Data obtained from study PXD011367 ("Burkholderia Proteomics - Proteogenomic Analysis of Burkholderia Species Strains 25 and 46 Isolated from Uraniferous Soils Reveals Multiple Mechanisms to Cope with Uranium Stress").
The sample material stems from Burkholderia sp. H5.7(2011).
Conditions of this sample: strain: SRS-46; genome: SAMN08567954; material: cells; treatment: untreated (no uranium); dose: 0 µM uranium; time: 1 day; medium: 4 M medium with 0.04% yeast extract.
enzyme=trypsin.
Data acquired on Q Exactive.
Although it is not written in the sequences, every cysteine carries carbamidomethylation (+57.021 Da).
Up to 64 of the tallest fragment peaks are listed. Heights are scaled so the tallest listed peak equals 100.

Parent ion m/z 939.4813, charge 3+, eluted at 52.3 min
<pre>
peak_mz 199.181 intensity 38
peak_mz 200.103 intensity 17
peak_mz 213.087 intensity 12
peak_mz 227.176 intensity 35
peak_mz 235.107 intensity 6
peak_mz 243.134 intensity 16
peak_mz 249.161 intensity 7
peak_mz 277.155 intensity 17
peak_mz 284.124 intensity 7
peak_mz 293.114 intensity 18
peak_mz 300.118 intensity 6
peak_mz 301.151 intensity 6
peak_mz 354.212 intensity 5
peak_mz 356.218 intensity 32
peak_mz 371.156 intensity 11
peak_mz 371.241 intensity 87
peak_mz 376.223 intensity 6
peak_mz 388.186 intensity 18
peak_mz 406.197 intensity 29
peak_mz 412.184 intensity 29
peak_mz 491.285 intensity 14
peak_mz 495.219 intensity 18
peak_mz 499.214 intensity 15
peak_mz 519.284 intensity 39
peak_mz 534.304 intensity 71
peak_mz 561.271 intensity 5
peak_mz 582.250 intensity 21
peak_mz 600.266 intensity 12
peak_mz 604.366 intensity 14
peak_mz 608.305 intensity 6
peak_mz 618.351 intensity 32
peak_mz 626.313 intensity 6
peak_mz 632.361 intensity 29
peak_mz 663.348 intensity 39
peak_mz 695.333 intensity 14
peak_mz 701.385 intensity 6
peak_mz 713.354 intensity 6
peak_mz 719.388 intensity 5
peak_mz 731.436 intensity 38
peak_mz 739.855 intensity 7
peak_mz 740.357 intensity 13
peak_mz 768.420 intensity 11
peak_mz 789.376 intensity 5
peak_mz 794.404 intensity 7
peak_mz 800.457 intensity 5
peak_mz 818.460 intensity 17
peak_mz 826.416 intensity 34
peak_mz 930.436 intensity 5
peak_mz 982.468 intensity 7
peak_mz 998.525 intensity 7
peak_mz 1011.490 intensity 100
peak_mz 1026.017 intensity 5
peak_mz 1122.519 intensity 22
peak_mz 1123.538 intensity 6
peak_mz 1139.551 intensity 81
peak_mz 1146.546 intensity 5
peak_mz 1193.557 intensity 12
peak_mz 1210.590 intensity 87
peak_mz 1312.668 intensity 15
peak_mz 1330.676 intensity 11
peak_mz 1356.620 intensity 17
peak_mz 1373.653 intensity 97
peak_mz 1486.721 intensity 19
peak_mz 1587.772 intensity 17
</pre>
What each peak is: y3 +PVR = 371.241, y4 +Y = 534.304, y5 +E = 663.348, y6 +Y = 826.416, y8 +AN = 1011.490, y9 +Q = 1139.551, y10 +A = 1210.590, y11 +Y = 1373.653, y12 +L = 1486.721, y13 +T = 1587.772, y13 2+ = 794.404, b2 +LL = 227.176, b3 +E = 356.218, b4 +Y = 519.284, b5 +L = 632.361, b6 +V = 731.436, b7 +S = 818.460, b12 = 1330.676, y3-NH3 = 354.212, y9-NH3 = 1122.519, y9-H2O 2+ = 561.271, y10-NH3 = 1193.557, y11-NH3 = 1356.620, b7-H2O = 800.457, b12-H2O = 1312.668, a2 = 199.181, a4 = 491.285, internal AQ = 200.103, internal PD = 213.087, internal YA = 235.107, internal LE = 243.134, internal YL-CO = 249.161, internal YL = 277.155, internal PDA = 284.124, internal EY = 293.114, internal SPD = 300.118, internal AQT = 301.151, internal SPDA = 371.156, internal YLV = 376.223, internal LEY-H2O = 388.186, internal LEY = 406.197, internal PDAQ = 412.184, internal PDAQTL = 626.313
Best match: LLEYLVSPDAQTLYAQANYEYPVR (near certain, 99%)
Mods: none
Formula: C130H194N30O40
Cleavages seen: 16 of 23
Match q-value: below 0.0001
Measured neutral mass: 2815.422 Da